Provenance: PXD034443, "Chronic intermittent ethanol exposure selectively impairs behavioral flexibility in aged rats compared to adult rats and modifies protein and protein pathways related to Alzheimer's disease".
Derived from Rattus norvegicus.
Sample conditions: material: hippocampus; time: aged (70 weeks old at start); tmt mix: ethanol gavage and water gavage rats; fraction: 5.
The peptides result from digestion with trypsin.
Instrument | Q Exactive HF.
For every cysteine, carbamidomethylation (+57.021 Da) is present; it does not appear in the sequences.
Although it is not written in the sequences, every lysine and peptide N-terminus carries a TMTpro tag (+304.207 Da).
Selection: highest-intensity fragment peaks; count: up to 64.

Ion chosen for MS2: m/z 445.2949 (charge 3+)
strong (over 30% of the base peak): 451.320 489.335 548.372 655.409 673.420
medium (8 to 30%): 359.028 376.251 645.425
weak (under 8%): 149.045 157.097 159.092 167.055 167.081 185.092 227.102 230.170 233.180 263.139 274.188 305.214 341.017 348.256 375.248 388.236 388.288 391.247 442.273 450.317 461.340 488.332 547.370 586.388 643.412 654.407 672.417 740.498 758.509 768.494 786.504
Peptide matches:
1) ALPSIPK [firm]
Formula: C50[13C]14H110N10[15N]4O15; Calculated monoisotopic mass: 1332.8626 Da; Precursor error: +0.2 ppm; Matched intensity: 88%; Bonds covered: 6 of 6; Measured neutral mass: 1332.863 Da; Order taken from the database: none
Fragment ions:
548.372 → y2
489.335 → b2
451.320 → y1
673.420 → b4
655.409 → b4-H2O
376.251 → b1
645.425 → a4
167.081 → internal PS-H2O
305.214 → intact tag
348.256 → a1
461.340 → a2
758.509 → a5
786.504 → b5
586.388 → b3
768.494 → b5-H2O
185.092 → internal PS
157.097 → internal PS-CO